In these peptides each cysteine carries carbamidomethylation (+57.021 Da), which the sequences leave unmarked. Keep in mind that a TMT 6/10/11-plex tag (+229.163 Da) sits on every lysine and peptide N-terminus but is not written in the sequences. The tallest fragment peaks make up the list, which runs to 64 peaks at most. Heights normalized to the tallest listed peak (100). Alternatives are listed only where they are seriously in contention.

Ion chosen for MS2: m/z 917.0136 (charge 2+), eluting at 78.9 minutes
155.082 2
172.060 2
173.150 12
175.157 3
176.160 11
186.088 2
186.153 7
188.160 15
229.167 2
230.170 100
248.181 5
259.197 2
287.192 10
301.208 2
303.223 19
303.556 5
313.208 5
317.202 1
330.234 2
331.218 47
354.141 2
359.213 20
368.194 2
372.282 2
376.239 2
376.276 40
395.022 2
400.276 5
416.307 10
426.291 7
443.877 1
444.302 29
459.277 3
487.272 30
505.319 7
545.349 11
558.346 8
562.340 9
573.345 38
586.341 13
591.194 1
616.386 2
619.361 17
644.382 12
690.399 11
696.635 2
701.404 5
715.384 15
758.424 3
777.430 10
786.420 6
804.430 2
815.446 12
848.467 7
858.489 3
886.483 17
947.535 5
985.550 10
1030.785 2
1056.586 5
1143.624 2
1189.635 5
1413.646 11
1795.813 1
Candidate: TLEAGGGAVASAGGEK
Est. probability: 99%
Could also be: none
Modified residues: only the fixed ones
Formula: C72[13C]8H135N19[15N]2O27
Backbone bonds with an ion: 15 of 15
Protein match: Ras-related protein (Rab11-1, R1FIJ3)
Position in protein: 184-199
Protein's organism: Emiliania huxleyi
Neutral mass: 1832.013 Da
Residues whose order the peaks leave open: none
Explained peaks: whole tag 230.170, b1 331.218, y1 376.276, b3 573.345, b2 444.302, a1 303.223, y4 619.361, b8 886.483, b4 644.382, b7 815.446, a3 545.349, y5 690.399, y6 777.430, a2 416.307, b9 985.550, y3 562.340, y7 848.467, b2-H2O 426.291, y2 505.319, y8 947.535, b5 701.404, y12 1189.635, b10 1056.586, a8 858.489, b6 758.424, AGG internal 186.088, a4 616.386, b11 1143.624

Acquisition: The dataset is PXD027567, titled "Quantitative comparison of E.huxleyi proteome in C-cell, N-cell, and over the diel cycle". The sample was obtained from Emiliania huxleyi. The digesting enzyme was trypsin. Instrument: Q Exactive HF, HCD.